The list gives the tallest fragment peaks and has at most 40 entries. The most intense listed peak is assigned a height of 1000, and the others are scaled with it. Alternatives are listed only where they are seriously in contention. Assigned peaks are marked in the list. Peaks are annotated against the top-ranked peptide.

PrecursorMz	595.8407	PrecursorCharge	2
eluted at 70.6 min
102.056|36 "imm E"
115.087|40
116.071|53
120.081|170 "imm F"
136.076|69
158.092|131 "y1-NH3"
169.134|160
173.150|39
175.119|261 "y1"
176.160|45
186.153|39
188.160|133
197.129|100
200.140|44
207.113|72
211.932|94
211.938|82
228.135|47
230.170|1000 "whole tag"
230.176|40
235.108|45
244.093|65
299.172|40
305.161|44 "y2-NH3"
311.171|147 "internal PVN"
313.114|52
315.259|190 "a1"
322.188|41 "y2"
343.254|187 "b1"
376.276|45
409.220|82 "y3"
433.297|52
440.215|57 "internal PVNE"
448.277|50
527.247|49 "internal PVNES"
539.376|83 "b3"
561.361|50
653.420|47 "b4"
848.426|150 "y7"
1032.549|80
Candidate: (tmt)-LPVNESFR (prob. 99%)
Chemical formula: C51[13C]4H88N13[15N]O15; Calculated mass: 1189.6658 Da; Precursor error: +0.9 ppm; Bonds covered: 6 of 7; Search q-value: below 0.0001; Source protein: Protein panoramix (Panx, Q9W2H9); Protein positions: 356-363; Taxon: Drosophila melanogaster; Precursor neutral mass: 1189.667 Da

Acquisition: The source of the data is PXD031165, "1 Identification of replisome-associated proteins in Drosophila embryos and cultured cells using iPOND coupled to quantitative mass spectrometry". The origin of the sample is Drosophila melanogaster. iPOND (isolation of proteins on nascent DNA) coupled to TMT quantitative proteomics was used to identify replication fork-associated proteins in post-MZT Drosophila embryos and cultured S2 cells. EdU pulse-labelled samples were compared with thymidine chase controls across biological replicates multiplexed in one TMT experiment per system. The digesting enzyme was trypsin. Fragmentation by HCD.